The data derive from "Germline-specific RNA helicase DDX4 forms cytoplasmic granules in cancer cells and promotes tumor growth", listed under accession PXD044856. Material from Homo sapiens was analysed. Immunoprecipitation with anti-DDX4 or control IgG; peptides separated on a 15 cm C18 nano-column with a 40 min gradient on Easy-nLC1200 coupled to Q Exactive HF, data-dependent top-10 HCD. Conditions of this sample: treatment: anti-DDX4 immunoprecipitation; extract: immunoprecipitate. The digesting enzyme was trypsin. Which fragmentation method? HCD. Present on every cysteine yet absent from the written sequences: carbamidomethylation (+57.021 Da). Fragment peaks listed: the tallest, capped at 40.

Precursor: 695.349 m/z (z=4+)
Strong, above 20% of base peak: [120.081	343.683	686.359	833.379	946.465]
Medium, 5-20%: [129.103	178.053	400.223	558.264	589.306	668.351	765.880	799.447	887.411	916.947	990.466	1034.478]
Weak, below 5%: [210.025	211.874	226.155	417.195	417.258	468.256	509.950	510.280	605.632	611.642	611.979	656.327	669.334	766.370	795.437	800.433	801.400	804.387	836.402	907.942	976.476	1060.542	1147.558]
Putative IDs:
1. RPVDSYDIPKTEEASSGFLPGDRNK, 90%
Modified residues: none; Elemental formula: C120H188N34O42; Monoisotopic mass: 2777.3620 Da; Matched intensity: 84%; Residues whose order the peaks leave open: P2-D4, S5-D7, P9-K10, T11-E13, S15-G17, G21-D22, R23-K25
Peaks accounted for: [(120.08, "Imm-F"), (129.10, "y1-18"), (226.16, "int. PK"), (343.68, "y6^2"), (400.22, "y7^2"), (417.20, "b7^2"), (417.26, "y3"), (468.26, "b4"), (589.31, "y5"), (611.64, "y17^3"), (611.98, "y17^3 13C"), (656.33, "y24^4"), (668.35, "y6-18"), (669.33, "y6-17"), (686.36, "y6"), (765.88, "b13^2"), (799.45, "y7"), (801.40, "b14^2"), (804.39, "y15^2"), (833.38, "b7"), (836.40, "b15-17^2"), (907.94, "b17-18^2"), (916.95, "b17^2"), (946.47, "b8"), (990.47, "b18^2"), (1147.56, "y21-17^2")]